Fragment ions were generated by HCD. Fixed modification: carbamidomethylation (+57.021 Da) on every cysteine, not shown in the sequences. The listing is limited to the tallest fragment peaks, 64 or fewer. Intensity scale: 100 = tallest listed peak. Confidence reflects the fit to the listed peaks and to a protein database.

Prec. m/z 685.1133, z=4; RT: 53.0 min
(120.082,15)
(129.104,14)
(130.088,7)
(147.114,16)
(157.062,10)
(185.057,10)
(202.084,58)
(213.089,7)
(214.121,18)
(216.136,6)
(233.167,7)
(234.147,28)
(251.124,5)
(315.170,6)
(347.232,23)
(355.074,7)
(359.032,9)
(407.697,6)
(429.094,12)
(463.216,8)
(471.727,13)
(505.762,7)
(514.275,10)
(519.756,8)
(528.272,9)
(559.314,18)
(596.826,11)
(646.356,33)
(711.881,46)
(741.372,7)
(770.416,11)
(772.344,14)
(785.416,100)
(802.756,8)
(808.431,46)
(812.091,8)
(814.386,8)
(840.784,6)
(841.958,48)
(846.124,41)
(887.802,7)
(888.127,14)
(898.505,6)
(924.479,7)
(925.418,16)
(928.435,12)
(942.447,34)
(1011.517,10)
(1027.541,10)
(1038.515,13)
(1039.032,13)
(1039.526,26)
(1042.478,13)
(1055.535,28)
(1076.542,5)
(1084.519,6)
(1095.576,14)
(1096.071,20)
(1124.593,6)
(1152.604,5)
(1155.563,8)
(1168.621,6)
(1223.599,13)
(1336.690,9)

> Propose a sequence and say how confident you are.
SNINNRDQIIFMVGRGYLSPDLSK
How sure: 0.99

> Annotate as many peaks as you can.
imm(F) 120.082, y1-H2O 129.104, y1-NH3 130.088, y1 147.114, b2-NH3 185.057, b2 202.084, PD internal 213.089, y2-H2O 216.136, y2 234.147, b3 315.170, y3 347.232, b7(2+) 407.697, b8-NH3(2+) 463.216, b8(2+) 471.727, b9-NH3(2+) 519.756, b9(2+) 528.272, y5 559.314, y11(2+) 596.826, y12(2+) 646.356, y13(2+) 711.881, y20(3+) 770.416, y14(2+) 785.416, y21(3+) 808.431, b7 814.386, y15(2+) 841.958, y22(3+) 846.124, y16(2+) 898.505, b8-NH3 925.418, b8 942.447, a9 1027.541, b9-NH3 1038.515, b9 1055.535, b10 1168.621

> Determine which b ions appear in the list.
b2, b3, b7, b8, b9 and b10.

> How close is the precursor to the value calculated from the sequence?
Using the theoretical m/z of 685.1077, one obtains an error of +8.2 ppm.